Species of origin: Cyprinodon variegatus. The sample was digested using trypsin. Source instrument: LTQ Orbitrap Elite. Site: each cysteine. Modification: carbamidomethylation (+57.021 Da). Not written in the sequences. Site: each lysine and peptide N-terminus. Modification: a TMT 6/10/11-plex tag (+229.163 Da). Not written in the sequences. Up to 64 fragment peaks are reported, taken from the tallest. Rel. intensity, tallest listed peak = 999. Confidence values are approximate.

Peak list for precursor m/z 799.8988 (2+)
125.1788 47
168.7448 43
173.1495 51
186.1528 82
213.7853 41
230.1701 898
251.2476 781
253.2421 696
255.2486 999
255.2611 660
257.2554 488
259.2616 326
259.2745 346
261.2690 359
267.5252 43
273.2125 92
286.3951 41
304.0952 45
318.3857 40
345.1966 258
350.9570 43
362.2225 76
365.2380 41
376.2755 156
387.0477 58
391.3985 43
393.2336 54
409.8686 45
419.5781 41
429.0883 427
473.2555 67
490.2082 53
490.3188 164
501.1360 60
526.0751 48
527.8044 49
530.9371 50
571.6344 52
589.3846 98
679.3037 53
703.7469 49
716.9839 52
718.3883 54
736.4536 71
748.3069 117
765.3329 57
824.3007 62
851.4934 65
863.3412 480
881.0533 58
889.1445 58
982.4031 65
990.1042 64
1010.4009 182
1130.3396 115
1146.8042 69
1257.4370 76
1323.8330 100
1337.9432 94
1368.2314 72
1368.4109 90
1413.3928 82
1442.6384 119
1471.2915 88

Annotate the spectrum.
230.17  cleaved tag
345.20  b1
376.28  y1
473.26  b2
490.32  y2
589.38  y3
736.45  y4
748.31  b4
863.34  b5
1010.40  b6

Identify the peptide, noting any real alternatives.
DQCDDFVNK
Certainty: 99%